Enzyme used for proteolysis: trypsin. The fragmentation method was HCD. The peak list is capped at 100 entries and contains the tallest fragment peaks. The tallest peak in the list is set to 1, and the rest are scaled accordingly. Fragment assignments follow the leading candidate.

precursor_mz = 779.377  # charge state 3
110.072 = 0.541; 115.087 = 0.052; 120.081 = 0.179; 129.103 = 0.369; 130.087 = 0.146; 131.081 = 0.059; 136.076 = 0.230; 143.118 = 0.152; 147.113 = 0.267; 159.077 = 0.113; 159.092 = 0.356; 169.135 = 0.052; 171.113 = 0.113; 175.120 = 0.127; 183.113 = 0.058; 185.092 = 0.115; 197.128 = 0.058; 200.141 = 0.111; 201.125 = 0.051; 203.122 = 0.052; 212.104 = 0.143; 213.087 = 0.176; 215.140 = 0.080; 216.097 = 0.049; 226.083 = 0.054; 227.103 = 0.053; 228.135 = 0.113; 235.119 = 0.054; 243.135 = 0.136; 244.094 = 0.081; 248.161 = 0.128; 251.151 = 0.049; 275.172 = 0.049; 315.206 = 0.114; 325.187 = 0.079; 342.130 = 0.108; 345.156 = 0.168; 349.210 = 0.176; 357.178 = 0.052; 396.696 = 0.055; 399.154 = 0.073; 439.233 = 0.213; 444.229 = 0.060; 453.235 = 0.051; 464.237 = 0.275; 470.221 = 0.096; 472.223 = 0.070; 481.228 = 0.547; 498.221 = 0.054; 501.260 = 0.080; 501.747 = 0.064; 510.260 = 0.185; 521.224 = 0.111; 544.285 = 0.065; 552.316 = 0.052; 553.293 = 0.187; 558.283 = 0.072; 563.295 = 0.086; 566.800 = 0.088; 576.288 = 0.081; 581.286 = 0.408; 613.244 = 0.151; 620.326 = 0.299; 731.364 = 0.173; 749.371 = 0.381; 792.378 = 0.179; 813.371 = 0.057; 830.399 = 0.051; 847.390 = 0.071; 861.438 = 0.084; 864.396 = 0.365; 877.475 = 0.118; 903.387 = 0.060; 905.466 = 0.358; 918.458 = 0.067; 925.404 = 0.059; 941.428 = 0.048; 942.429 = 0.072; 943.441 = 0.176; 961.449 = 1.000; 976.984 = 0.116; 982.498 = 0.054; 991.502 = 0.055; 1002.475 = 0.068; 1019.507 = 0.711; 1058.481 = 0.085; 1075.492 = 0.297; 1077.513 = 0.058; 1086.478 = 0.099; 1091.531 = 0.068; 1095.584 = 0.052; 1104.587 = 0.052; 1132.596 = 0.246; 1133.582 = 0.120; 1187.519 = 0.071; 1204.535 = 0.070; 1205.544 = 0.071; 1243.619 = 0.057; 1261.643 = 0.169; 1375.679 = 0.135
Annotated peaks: 110.072 Imm-H, 129.103 y1-18, 130.087 y1-17, 131.081 a2, 147.113 y1, 159.077 b2, 159.092 Imm-W, 185.092 int(PD-28), 200.141 int(NI-28), 212.104 int(PN), 213.087 int(PD), 215.140 int(LE-28), 216.097 int(EN-28), 226.083 int(EN-18), 228.135 int(NI), 235.119 int(HP), 243.135 int(LE), 244.094 int(EN), 248.161 y2, 325.187 int(PNI), 342.130 int(PDE), 345.156 b3, 349.210 y3, 357.178 int(NLE), 396.696 b7^2, 399.154 int(PDEG), 439.233 int(PNIN), 444.229 b4, 453.235 b8^2, 464.237 y4, 472.223 y9-18^2, 481.228 y9^2, 498.221 int(PDEGV), 501.747 b9-17^2, 510.260 b9^2, 552.316 int(PNINL), 553.293 a5, 558.283 b10-17^2, 566.800 b10^2, 581.286 b5, 613.244 int(PDEGVD), 620.326 y6, 731.364 y7-18, 749.371 y7, 792.378 b7, 864.396 y8, 877.475 a8, 905.466 b8, 943.441 y9-18, 961.449 y9, 1002.475 b9-17, 1019.507 b9, 1075.492 y10, 1132.596 b10, 1187.519 y11-17, 1204.535 y11, 1205.544 y11+i, 1243.619 b11-18, 1261.643 b11, 1375.679 b12
Leading candidate: TGWVHPNINLENPDEGVDTTK - almost certain
Modified residues: none
Molecular formula: C101H154N28O36
Theoretical neutral mass: 2335.1081 Da
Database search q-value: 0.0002
Neutral mass: 2335.109 Da